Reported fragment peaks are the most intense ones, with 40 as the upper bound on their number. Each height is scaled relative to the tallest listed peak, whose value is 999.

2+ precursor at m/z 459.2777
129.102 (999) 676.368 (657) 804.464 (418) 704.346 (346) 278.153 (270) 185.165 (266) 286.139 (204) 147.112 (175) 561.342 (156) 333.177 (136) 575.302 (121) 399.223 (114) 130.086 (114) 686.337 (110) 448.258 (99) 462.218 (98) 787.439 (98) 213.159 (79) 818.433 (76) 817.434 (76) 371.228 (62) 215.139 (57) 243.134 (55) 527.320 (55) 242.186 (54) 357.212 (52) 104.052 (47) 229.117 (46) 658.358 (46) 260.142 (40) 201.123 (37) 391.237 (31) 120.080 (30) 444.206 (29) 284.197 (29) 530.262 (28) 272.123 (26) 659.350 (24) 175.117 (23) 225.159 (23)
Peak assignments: 104.052: imm(M); 129.102: y1-H2O; 130.086: y1-NH3; 147.112: y1; 201.123: int DL-CO; 225.159: b2-NH3; 229.117: int DL; 242.186: b2; 260.142: y2-H2O; 278.153: y2; 284.197: int LGI; 286.139: int DLG; 357.212: b3; 391.237: y3; 399.223: int DLGI; 448.258: y4; 527.320: b5; 561.342: y5; 658.358: y6-H2O; 676.368: y6; 787.439: y7-NH3; 804.464: y7
Best hit: LKDLGIMK (99%)
Modifications: none | Molecular formula: C41H76N10O11S | Theoretical neutral mass: 916.5416 Da | Bond coverage: 7 of 7 | Measured neutral mass: 916.541 Da | Order not shown by the fragments: none

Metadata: The study provides deep-scale proteomes of cell lines used in SARS-CoV-2 research (Calu-3, Caco-2, ACE2-transfected A549 and Vero E6) and follows proteome changes in Vero E6 cells on viral infection. It also builds spectral libraries for DIA and PRM assays of SARS-CoV-2 proteins. Enzyme: trypsin. The mass spectrometer was Orbitrap Fusion Lumos.